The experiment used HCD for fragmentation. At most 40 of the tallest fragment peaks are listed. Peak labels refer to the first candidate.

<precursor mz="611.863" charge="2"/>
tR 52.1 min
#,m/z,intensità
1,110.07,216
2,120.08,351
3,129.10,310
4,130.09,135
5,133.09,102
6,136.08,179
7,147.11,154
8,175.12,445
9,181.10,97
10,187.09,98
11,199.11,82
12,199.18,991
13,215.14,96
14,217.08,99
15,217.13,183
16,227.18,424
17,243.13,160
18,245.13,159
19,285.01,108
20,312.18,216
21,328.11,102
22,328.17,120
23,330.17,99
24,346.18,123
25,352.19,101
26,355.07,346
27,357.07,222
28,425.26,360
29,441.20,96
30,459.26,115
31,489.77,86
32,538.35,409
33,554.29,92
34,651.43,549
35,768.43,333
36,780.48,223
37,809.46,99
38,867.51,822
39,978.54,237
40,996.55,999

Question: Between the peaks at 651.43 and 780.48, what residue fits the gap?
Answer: Taking the difference yields 129.05, in agreement with glutamate (E), residue mass 129.04.

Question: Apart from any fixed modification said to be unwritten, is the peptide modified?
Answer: No reportable modification.

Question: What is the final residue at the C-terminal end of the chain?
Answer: Arginine, R.

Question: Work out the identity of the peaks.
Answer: y1 +R = 175.12, y2 +H = 312.18, y3 +L = 425.26, y4 +L = 538.35, y5 +L = 651.43, y6 +E = 780.48, y7 +S = 867.51, y8 +E = 996.55, b2 +LL = 227.18, y8-H2O = 978.54, y8-H2O^2+ = 489.77, a2 = 199.18, internal LE-CO = 215.14, internal ES = 217.08, internal LE = 243.13, internal LES = 330.17, imm. H = 110.07

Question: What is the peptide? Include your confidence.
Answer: LLESELLLHR
Match probability: 0.99
Alternatives: none in contention